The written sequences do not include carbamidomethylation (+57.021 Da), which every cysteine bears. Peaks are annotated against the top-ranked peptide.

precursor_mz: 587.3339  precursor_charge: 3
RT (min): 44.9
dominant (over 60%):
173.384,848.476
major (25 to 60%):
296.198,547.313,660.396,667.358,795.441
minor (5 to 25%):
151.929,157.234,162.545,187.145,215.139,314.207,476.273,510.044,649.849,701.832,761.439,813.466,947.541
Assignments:
476.273  y(4)
547.313  y(5) +A
660.396  y(6) +I
761.439  y(7) +T
848.476  y(8) +S
947.541  y(9) +V
667.358  y(13)^2+
215.139  b(2) +LT
314.207  b(3) +V
813.466  b(8)
296.198  b(3)-H2O
795.441  b(8)-H2O
187.145  a(2)
Sequences that fit:
* LTVLPGMTVSTIASELK - 99%
Chemical formula: C78H138N18O25S
Monoisotopic mass: 1758.9801 Da
Mass error: -0.1 ppm
Cleavages seen: 9 of 16
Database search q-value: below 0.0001
Organism: Ferrimicrobium acidiphilum
Stretches of unproven order: L1-T2, P5-T8, S14-K17

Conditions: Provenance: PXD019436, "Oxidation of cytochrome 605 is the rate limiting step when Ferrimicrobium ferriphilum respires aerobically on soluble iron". Taxon: Ferrimicrobium acidiphilum DSM 19497. The sample: strain: DSM 19497; material: cells. The sample was digested using trypsin. Which instrument and fragmentation? Orbitrap Fusion and HCD.